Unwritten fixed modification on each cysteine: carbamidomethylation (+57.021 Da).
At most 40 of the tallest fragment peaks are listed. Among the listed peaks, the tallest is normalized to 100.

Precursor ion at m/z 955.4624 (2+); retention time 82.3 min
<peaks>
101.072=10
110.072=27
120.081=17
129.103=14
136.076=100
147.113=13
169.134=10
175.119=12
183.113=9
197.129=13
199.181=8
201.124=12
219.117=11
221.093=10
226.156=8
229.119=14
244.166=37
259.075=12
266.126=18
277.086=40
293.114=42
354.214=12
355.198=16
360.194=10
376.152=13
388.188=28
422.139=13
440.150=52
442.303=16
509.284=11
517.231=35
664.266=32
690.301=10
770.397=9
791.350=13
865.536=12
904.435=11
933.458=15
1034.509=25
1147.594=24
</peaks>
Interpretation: [Gln->pyro-Glu]-QLYEM[Oxidation]VLTYNFHQPK, almost certain
Formula: C89H128N20O25S
Share of listed intensity explained: 81%
Bonds covered: 10 of 14
Protein: Tripeptidyl-peptidase 2 (TPP2, P29144)
Residues: 818-832
Order not shown by the fragments: Q1-Y3, N10-F11, H12-Q13
Peak labels:
<peaks>
101.072=10 "imm(Q)"
110.072=27 "imm(H)"
120.081=17 "imm(F)"
129.103=14 "y1-H2O"
136.076=100 "imm(Y)"
147.113=13 "y1"
169.134=10 "n/a"
175.119=12 "n/a"
183.113=9 "n/a"
197.129=13 "a2"
199.181=8 "n/a"
201.124=12 "n/a"
219.117=11 "n/a"
221.093=10 "n/a"
226.156=8 "y2-H2O"
229.119=14 "n/a"
244.166=37 "y2"
259.075=12 "internal-EM[Oxidation]-H2O"
266.126=18 "internal-HQ"
277.086=40 "internal-EM[Oxidation]"
293.114=42 "internal-YE"
354.214=12 "y3-H2O"
355.198=16 "y3-NH3"
360.194=10 "a3"
376.152=13 "internal-EM[Oxidation]V"
388.188=28 "b3"
422.139=13 "internal-YEM[Oxidation]-H2O"
440.150=52 "internal-YEM[Oxidation]"
442.303=16 "n/a"
509.284=11 "y4"
517.231=35 "b4"
664.266=32 "b5"
690.301=10 "n/a"
770.397=9 "y6"
791.350=13 "n/a"
865.536=12 "n/a"
904.435=11 "n/a"
933.458=15 "y7"
1034.509=25 "y8"
1147.594=24 "y9"
</peaks>

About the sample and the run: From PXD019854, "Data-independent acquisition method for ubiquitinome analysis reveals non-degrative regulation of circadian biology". Species sampled: Homo sapiens. Recorded for this sample: strain: U2OS; material: cells; treatment: MG132 (proteasome inhibitor); dose: 10 µM; time: 4 h; medium: DMEM with 10% fetal bovine serum; extract: diGly (K-ε-GG) antibody enrichment; fraction: pool P1. The protease here was trypsin. Acquisition details: instrument Q Exactive, fragmentation HCD.